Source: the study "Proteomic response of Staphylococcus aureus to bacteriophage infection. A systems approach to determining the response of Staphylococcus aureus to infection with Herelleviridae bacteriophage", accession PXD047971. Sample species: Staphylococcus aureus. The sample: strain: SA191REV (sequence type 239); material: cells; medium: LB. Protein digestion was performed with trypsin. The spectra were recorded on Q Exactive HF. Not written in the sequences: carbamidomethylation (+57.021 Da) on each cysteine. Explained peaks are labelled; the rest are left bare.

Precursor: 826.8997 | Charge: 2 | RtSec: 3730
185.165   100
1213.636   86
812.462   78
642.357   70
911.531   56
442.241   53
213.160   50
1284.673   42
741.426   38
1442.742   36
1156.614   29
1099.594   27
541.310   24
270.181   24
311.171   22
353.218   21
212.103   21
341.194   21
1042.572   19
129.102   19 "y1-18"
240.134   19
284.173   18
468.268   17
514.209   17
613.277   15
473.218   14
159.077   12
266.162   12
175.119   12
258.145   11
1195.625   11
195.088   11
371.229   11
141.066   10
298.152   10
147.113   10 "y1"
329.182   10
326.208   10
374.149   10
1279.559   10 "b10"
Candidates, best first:
* RVEYAWTDEELNK (60%)
Measured neutral mass: 1651.785 Da